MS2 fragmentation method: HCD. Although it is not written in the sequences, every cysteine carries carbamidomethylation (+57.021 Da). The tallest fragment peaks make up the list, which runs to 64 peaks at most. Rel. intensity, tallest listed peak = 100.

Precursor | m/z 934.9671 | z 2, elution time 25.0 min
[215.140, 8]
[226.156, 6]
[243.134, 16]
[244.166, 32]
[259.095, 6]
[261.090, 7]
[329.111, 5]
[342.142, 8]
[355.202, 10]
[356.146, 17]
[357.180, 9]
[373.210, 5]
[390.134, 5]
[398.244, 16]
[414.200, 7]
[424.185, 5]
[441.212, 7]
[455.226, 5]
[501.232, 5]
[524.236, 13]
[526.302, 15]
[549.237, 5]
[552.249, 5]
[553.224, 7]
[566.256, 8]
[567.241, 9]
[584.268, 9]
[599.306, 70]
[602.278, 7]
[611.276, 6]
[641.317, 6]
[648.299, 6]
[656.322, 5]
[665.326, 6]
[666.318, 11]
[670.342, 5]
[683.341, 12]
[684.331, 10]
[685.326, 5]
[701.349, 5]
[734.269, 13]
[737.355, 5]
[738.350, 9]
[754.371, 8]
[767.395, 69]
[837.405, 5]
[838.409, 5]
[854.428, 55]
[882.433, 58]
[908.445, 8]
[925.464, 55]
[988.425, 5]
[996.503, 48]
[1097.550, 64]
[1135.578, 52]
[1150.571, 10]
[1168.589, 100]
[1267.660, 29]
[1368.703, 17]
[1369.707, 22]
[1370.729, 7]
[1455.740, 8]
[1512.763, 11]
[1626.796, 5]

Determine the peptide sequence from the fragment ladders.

The neutral mass of the precursor (m/z 934.9671, 2+) is 1867.920 Da.

y series, read from the C-terminus, starting from water plus a proton (19.018):
y2 244.166: +225.148 = a gap that may be K + P (this step gives no order)
y3 373.210: +129.044 = E
y5 599.306: +226.096 = a gap that may be E + P (this step gives no order)
y6 670.342: +71.036 = A
y7 767.395: +97.053 = P
y8 854.428: +87.033 = S
y9 925.464: +71.036 = A
y10 996.503: +71.039 = A
y11 1097.550: +101.047 = T
y12 1168.589: +71.039 = A
y13 1267.660: +99.071 = V
y14 1368.703: +101.043 = T
y15 1455.740: +87.037 = S
y16 1512.763: +57.023 = G
y17 1626.796: +114.033 = N
Going from the last y ion to the whole peptide (MH+): 242.13 = a gap that may be E + L/I, or K + N (this step gives no order)

b fragments, read from the N-terminus, starting with one proton (1.007):
b2 243.134: +242.127 = a gap that may be E + L/I, or K + N (this step gives no order)
b3 357.180: +114.046 = N
b4 414.200: +57.020 = G
b5 501.232: +87.032 = S
b6 602.278: +101.046 = T
b7 701.349: +99.071 = V

Partial sequence: [242.127]NGSTVATAASPA[226.096]E[225.148].

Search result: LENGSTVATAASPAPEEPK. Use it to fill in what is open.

242.127 Da is LE, whose residues add up to 242.127.
226.096 Da is PE, whose residues add up to 226.095.
225.148 Da is PK, whose residues add up to 225.148.
The whole peptide comes to 1867.916 Da, against 1867.920 measured.

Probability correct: 99%
Fragment ions: a2 215.140 | y2-H2O 226.156 | b2 243.134 | y2 244.166 | internal EE 259.095 | y3-H2O 355.202 | internal PEE 356.146 | b3 357.180 | y3 373.210 | b4 414.200 | b5 501.232 | internal PAPEE 524.236 | b6-H2O 584.268 | y5 599.306 | b6 602.278 | y6 670.342 | b7-H2O 683.341 | b7 701.349 | b8-H2O 754.371 | y7 767.395 | y8-NH3 837.405 | y8-NH3 13C 838.409 | y8 854.428 | y9-NH3 908.445 | y9 925.464 | y10 996.503 | y11 1097.550 | y12-H2O 1150.571 | y12 1168.589 | y13 1267.660 | y14 1368.703 | y14 13C 1369.707 | y15 1455.740 | y16 1512.763 | y17 1626.796